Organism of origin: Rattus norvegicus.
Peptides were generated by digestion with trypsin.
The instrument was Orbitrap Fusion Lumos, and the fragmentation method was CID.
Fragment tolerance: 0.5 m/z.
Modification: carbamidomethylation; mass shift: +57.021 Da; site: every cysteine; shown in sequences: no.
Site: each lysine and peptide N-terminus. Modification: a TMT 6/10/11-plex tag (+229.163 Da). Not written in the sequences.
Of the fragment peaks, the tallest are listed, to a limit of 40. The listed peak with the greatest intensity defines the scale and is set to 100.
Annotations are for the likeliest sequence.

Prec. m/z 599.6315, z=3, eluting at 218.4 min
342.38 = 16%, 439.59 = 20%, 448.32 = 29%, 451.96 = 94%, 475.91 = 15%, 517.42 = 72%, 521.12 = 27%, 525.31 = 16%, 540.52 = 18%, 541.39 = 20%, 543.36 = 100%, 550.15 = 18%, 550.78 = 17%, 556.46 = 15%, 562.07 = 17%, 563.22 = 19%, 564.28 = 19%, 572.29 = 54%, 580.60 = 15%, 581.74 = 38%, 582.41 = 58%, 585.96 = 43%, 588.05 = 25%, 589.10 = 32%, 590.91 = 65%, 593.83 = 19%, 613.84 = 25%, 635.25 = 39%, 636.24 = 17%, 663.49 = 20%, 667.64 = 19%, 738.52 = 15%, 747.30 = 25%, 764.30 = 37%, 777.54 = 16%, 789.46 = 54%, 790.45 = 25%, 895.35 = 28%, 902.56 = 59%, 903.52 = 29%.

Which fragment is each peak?
y4 (521.12), y5 (635.25), y6 (764.30), y7 (895.35), b5 (789.46), b6 (902.56), b6^2 (451.96), b7^2 (517.42), b8^2 (581.74), b10^2 (667.64), y6-NH3 (747.30), b3-H2O (543.36), b2 or y7^2 (448.32), precursor-H2O^3 (593.83), y5+i (636.24), b5+i (790.45), b6+i (903.52)

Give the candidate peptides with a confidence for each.
#1 FALDLLMENGECR, near certain, 99%

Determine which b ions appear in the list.
b5, b6, b7, b8 and b10.